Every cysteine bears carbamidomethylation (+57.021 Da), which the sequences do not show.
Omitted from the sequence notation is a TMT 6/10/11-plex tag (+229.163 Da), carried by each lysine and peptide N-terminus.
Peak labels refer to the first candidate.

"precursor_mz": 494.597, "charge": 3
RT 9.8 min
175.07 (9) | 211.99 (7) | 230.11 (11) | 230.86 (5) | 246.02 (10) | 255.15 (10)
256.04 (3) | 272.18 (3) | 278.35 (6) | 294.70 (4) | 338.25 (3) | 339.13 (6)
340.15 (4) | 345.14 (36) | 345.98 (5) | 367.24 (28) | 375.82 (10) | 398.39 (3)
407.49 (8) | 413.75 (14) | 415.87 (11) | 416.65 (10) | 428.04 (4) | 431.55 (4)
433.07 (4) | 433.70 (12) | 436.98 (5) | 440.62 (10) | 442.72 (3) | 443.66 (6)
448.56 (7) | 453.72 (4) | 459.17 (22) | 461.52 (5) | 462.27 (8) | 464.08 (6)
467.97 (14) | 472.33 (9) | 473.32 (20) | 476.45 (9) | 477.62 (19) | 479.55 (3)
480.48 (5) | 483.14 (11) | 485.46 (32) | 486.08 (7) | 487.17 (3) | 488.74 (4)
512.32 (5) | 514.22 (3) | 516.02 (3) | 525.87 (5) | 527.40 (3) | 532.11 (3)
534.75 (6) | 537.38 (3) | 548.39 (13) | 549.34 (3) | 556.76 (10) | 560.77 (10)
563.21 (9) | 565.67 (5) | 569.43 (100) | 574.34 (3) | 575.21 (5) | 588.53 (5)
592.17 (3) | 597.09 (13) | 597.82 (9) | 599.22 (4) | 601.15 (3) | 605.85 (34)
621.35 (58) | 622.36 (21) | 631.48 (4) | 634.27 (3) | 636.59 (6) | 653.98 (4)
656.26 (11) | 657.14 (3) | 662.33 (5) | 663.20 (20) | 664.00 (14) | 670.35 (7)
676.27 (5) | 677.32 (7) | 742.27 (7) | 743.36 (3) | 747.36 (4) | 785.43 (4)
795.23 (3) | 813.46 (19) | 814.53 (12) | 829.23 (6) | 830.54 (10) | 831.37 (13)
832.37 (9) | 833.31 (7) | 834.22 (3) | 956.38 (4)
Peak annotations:
y1	175.07
y2	272.18
y4	485.46
y5	599.22
y6	656.26
y10(2+)	569.43
b1	345.14
b2	459.17
b4	670.35
b5(2+)	413.75
b9(2+)	605.85
y2-NH3	255.15
y6 isotope	657.14
Suggested sequence: DNPNRGNVNPR [very strong]
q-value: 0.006
From protein: Actin-binding protein WASF2 (Wasf2, Q8BH43)
Organism: Mus musculus
Measured neutral mass: 1480.769 Da
Stretches of unproven order: P3-N4, V8-N9

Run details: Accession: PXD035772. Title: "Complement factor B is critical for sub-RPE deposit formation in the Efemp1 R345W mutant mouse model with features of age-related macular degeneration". The origin of the sample is Mus musculus. Digestion of the proteins employed trypsin. Tandem mass spectra were obtained on Orbitrap Fusion Lumos by means of CID fragmentation. Fragment tolerance: 0.5 m/z.